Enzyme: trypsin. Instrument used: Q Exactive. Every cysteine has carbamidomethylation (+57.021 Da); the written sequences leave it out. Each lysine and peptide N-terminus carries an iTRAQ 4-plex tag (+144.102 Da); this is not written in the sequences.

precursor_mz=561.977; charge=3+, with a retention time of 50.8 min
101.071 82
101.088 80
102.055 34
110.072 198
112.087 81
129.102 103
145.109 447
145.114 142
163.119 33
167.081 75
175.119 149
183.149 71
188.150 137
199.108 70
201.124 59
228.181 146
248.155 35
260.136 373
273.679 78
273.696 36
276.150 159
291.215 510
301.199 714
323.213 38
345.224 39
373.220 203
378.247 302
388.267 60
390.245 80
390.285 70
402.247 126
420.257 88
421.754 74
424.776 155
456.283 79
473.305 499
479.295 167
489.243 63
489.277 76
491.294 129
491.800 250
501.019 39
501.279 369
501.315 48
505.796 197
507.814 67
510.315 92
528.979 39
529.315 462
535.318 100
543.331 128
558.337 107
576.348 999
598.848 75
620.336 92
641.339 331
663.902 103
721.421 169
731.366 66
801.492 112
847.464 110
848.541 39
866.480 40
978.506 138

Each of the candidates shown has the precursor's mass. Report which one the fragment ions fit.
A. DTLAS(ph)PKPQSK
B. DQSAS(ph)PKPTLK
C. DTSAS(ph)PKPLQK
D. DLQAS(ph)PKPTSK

The answer is D, DLQAS(ph)PKPTSK. Matches among the b and y ions: 3 for A, 2 for B, 2 for C and 10 for D.

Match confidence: fairly confident, 90%
Assigned peaks: 101.071: Imm-Q; 145.109: tag ion; 199.108: internal PT; 260.136: b1; 291.215: y1; 345.224: a2; 373.220: b2; 378.247: y2; 424.776: y5++; 473.305: y6++; 479.295: y3; 501.279: b3; 505.796: b7-H3PO4++; 507.814: y7-H3PO4++; 529.315: precursor-H3PO4+++; 543.331: y8-H3PO4++; 558.337: y4-H2O; 576.348: y4; 641.339: b5-H3PO4; 663.902: y10-H3PO4++; 848.541: y5